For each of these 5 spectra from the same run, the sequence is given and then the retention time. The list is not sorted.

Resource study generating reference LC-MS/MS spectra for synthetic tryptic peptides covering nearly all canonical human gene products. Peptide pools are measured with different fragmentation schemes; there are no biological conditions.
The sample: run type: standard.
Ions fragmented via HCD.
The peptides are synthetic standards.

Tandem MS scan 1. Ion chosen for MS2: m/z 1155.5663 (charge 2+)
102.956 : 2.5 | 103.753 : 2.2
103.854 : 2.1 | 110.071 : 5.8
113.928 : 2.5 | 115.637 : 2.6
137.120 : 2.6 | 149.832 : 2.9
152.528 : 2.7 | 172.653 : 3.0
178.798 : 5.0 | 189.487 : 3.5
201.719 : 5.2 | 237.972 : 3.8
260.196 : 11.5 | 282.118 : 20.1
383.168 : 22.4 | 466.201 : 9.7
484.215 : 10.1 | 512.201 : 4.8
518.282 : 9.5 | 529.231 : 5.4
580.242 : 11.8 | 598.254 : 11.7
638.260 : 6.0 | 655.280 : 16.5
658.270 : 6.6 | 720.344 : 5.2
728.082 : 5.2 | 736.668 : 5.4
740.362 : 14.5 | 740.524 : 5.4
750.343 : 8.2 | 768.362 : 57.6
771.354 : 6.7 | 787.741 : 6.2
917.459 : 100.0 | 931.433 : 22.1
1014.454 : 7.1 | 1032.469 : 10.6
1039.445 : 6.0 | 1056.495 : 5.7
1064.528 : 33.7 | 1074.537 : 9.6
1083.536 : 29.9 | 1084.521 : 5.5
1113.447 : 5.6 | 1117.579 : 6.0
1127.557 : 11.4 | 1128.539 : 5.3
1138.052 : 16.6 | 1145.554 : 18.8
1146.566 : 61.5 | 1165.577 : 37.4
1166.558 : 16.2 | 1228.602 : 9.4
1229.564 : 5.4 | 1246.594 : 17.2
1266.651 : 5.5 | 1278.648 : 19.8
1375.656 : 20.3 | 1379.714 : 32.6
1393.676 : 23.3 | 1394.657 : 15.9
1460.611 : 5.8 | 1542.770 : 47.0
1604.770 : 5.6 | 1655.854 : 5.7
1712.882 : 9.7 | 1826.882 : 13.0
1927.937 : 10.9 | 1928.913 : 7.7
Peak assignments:
y2 +IK	260.196
y4 +EE	518.282
y8	917.459
y9 +F	1064.528
y10 +T	1165.577
y11 +L	1278.648
y12 +T	1379.714
y13 +Y	1542.770
y14 +I	1655.854
y15 +G	1712.882
y16 +N	1826.882
y17 +T	1927.937
y19^2+ +HT	1083.536
b3 +SGH	282.118
b4 +T	383.168
b5 +T	484.215
b6 +N	598.254
b7 +G	655.280
b8 +I	768.362
b9 +Y	931.433
b10 +T	1032.469
b11 +L	1145.554
b12 +T	1246.594
b13 +F	1393.676
b15 +PN	1604.770
y19-18^2+	1074.537
b5-18	466.201
b6-18	580.242
b7-17	638.260
b8-18	750.343
b10-18	1014.454
b11-18	1127.557
b11-17	1128.539
b12-18	1228.602
b12-17	1229.564
b13-18	1375.656
precursor-18^2+	1146.566
internal PNSTEE	658.270
imm H	110.071
Sequences that fit:
* SGHTTNGIYTLTFPNSTEEIK - almost certain
Retention time: 41.1 min

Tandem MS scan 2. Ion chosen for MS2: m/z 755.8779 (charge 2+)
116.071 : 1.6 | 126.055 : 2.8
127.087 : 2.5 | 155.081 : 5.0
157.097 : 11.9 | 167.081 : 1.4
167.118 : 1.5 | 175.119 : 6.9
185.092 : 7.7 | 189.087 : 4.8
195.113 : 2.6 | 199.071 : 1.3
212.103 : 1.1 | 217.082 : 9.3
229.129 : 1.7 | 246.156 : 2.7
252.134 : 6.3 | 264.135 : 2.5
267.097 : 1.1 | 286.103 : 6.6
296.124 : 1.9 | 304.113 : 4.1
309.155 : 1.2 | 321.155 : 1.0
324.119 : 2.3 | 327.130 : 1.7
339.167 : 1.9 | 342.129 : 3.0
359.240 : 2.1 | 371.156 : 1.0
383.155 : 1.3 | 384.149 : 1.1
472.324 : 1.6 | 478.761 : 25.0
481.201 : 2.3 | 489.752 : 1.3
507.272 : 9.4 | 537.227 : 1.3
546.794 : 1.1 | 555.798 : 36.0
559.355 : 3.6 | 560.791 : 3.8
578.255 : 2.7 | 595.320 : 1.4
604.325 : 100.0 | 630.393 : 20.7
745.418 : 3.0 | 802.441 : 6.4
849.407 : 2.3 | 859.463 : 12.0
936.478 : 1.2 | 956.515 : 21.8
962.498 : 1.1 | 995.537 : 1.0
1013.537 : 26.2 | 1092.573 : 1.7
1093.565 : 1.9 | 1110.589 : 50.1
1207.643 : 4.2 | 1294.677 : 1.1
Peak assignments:
y1 +R	175.119
y2 +A	246.156
y3 +L	359.240
y4 +L	472.324
y5 +S	559.355
y6 +A	630.393
y7 +D	745.418
y8 +G	802.441
y9 +G	859.463
y10 +P	956.515
y10^2+	478.761
y11 +G	1013.537
y11^2+	507.272
y12 +P	1110.589
y12^2+	555.798
y13 +P	1207.643
y13^2+	604.325
y14 +S	1294.677
b2 +SE	217.082
b3 +S	304.113
y2-17	229.129
y12-18	1092.573
y12-17	1093.565
y12-18^2+	546.794
y13-18^2+	595.320
b2-18	199.071
b3-18	286.103
b4-18	383.155
b6-18	537.227
a2	189.087
internal PG-28	127.087
internal PG	155.081
internal SP-28	157.097
internal SP-18	167.081
internal PP-28	167.118
internal SP	185.092
internal PP	195.113
internal GPG	212.103
internal PPG	252.134
internal PGPG	309.155
internal PGGD	327.130
internal SPPG	339.167
internal PGPGGD	481.201
Sequences that fit:
* SESPPGPGGDASLLAR - almost certain
Retention time: 32.5 min

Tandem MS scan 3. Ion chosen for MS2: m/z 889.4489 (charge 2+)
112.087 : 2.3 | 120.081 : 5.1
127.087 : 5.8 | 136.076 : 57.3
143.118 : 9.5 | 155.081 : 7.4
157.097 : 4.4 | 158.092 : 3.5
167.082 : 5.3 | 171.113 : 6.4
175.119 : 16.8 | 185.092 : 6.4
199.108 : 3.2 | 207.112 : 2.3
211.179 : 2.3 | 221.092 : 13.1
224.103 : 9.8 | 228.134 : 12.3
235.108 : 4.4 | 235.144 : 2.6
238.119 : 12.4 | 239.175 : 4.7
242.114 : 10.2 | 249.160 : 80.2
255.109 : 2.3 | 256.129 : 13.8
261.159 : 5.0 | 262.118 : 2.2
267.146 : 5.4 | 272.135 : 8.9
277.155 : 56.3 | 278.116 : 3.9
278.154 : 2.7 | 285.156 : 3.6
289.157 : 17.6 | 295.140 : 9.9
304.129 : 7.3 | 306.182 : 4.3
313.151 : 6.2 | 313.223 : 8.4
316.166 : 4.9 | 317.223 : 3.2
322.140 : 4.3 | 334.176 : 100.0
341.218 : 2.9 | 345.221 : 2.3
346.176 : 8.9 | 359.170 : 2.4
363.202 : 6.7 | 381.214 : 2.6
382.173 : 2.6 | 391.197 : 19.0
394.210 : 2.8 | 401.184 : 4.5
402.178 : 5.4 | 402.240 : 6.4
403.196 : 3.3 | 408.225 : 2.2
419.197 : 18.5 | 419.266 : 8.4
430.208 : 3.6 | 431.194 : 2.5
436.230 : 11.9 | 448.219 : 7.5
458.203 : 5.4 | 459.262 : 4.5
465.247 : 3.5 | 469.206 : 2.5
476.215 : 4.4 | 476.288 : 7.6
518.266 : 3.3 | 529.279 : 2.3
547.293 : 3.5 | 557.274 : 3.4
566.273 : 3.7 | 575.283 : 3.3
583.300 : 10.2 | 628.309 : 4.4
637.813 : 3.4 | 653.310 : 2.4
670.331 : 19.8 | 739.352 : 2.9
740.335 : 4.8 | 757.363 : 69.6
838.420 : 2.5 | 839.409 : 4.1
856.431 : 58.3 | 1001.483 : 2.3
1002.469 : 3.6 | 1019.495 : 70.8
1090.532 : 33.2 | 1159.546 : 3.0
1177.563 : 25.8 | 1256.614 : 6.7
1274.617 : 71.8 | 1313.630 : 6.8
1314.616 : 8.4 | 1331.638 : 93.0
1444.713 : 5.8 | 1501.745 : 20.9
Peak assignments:
y1 +R	175.119
y3 +FN	436.230
y4 +F	583.300
y5 +S	670.331
y6 +S	757.363
y7 +V	856.431
y8 +Y	1019.495
y9 +A	1090.532
y10 +S	1177.563
y11 +P	1274.617
y11^2+	637.813
y12 +G	1331.638
y13 +L	1444.713
y14 +G	1501.745
b2 +LY	277.155
b3 +G	334.176
y1-17	158.092
y2-17	272.135
y4-17	566.273
y5-17	653.310
y6-18	739.352
y6-17	740.335
y7-18	838.420
y7-17	839.409
y8-18	1001.483
y8-17	1002.469
y10-18	1159.546
y11-18	1256.614
y12-18	1313.630
y12-17	1314.616
b3-18	316.166
a2	249.160
a3	306.182
internal GP-28	127.087
internal GL-28	143.118
internal GP	155.081
internal PS-28	157.097
internal PS-18	167.082
internal GL	171.113
internal PS	185.092
internal AY-28	207.112
internal YG	221.092
internal GPS-18	224.103
internal GLG	228.134
internal AY	235.108
internal PSA-18	238.119
internal GPS	242.114
internal PSA	256.129
internal FN	262.118
internal SAY-18	304.129
internal GPSA	313.151
internal SAY	322.140
internal SFF	382.173
internal YGLG	391.197
internal SSFF	469.206
imm R-17	112.087
imm F	120.081
imm Y	136.076
Sequences that fit:
* LYGLGPSAYVSSFFNR - almost certain
Retention time: 54.7 min

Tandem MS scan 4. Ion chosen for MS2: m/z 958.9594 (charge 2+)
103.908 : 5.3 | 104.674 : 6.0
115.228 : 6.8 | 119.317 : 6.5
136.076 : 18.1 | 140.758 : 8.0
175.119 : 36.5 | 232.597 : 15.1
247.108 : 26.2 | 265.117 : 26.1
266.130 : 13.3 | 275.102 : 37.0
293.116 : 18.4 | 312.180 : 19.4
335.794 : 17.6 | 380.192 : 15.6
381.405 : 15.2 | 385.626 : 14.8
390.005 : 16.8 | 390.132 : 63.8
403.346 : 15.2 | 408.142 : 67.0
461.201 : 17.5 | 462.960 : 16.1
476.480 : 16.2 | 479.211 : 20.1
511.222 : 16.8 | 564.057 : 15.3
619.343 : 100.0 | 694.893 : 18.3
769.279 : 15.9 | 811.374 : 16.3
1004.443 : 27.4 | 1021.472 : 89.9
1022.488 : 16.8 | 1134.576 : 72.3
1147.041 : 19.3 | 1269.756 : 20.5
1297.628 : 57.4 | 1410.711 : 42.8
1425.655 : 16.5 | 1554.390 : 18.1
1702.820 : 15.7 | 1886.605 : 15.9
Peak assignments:
y1 +R	175.119
y2 +H	312.180
y5 +GHL	619.343
y9	1021.472
y10 +L	1134.576
y11 +Y	1297.628
y12 +L	1410.711
b2 +EY	293.116
b3 +D	408.142
y9-17	1004.443
b2-18	275.102
b3-18	390.132
a2	265.117
imm Y	136.076
Sequences that fit:
* EYDVLYLGTEDGHLHR - almost certain
Retention time: 38.0 min

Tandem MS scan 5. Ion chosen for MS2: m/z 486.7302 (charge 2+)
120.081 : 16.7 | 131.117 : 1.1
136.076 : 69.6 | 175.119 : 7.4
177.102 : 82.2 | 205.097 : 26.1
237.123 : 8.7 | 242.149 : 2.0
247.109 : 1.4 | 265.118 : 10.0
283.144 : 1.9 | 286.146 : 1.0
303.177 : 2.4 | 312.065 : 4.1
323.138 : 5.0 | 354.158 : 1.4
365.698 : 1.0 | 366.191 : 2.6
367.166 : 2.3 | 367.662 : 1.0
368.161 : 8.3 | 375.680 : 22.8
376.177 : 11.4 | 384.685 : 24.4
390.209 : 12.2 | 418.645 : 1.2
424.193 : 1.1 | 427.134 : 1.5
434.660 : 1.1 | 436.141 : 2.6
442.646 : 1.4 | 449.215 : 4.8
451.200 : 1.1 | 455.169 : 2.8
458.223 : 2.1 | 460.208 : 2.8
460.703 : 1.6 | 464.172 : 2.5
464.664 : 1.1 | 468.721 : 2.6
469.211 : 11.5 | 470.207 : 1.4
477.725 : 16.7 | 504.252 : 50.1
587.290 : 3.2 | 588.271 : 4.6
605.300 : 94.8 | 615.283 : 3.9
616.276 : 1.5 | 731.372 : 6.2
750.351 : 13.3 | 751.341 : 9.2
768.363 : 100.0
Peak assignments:
y1 +R	175.119
y2 +Q	303.177
y3 +S	390.209
y4 +N	504.252
y5 +T	605.300
y6 +Y	768.363
y6^2+	384.685
y7^2+ +F	458.223
b2 +GF	205.097
b3 +Y	368.161
b4 +T	469.211
y5-18	587.290
y5-17	588.271
y6-18	750.351
y6-17	751.341
y6-18^2+	375.680
y7-18^2+	449.215
b4-18	451.200
a2	177.102
precursor-18^2+	477.725
internal YT-28	237.123
internal YT-18	247.109
internal YT	265.118
imm F	120.081
imm Y	136.076
Sequences that fit:
* GFYTNSQR - almost certain
Retention time: 19.3 min